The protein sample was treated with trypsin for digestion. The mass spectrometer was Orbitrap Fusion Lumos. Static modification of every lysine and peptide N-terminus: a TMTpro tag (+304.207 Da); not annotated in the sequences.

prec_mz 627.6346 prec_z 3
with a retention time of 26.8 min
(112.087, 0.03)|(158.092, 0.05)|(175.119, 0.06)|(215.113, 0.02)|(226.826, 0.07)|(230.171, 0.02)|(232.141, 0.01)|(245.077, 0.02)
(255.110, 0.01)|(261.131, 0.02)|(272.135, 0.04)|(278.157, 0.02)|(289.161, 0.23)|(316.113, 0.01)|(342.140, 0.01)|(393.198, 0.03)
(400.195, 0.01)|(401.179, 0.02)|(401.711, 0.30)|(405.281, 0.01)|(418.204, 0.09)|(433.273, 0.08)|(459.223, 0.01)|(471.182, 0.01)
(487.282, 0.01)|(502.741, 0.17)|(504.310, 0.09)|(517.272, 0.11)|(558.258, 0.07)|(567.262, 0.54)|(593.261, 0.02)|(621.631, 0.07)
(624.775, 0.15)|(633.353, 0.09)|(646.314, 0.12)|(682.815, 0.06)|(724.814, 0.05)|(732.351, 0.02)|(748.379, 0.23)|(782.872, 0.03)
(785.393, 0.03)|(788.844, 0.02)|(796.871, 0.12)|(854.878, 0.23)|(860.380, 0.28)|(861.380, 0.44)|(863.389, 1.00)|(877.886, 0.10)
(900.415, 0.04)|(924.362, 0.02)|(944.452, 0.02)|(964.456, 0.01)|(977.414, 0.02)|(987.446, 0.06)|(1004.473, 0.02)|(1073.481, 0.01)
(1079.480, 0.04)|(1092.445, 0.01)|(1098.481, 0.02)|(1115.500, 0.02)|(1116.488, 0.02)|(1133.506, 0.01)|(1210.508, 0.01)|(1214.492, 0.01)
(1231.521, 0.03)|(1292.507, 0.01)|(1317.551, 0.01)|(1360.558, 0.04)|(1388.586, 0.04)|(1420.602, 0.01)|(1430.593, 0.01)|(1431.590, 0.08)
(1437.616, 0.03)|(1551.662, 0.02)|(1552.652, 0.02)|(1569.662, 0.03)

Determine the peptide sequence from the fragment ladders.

Precursor m/z 627.6346, charge 3+, neutral mass 1879.882 Da.

Starting from water plus a proton (19.018), the y series reads from the C-terminus:
y1 175.119: +156.101 = R
y2 232.141: +57.022 = G
y3 289.161: +57.020 = G
y4 418.204: +129.043 = E
y5 517.272: +99.068 = V
y6 646.314: +129.042 = E
y? 1004.473: +358.159 = residues left unassigned
y? 1133.506: +129.033 = E
Taking the last y ion from MH+ leaves 747.38 = residues left unassigned

b ions read from the N-terminal end; the starting point is a proton (1.007):
b1 433.273: +432.266 = Q with the terminal +304.21
b2 504.310: +71.037 = A
b3 633.353: +129.043 = E
b4 748.379: +115.026 = D
b6 964.456: +216.077 = possibly C + L/I, or D + T, or E + S (order not shown)
b7 1079.480: +115.024 = D

Between the cleavages of b 964.456 and y 1004.473, by the precursor mass: 87.03 = S
Between the cleavages of b 1079.480 and y 646.314, by the precursor mass: 156.10 = R

It matches QAEDESDREVEGGR, which is 1879.883 Da by calculation.

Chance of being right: 99%
Explained peaks:
R-NH3 immonium 112.087
y1-NH3 158.092
y1 175.119
y2-NH3 215.113
y2 232.141
internal ED 245.077
y3-NH3 272.135
y3 289.161
internal AED 316.113
y7-NH3++ 393.198
y4-H2O 400.195
y4-NH3 401.179
y7++ 401.711
a1 405.281
y4 418.204
b1 433.273
y8++ 459.223
b2-NH3 487.282
y9++ 502.741
b2 504.310
y5 517.272
y10-H2O++ 558.258
y10++ 567.262
parent-H2O+++ 621.631
y11++ 624.775
b3 633.353
y6 646.314
b9++ 682.815
y13++ 724.814
b10++ 732.351
b4 748.379
y7-NH3 785.393
b11++ 796.871
y8-NH3 900.415
b6 964.456
y9-NH3 987.446
y9 1004.473
b7 1079.480
y10-H2O 1115.500
y10-NH3 1116.488
y10 1133.506
y11-NH3 1231.521
y12-NH3 1360.558
y13-NH3 1431.590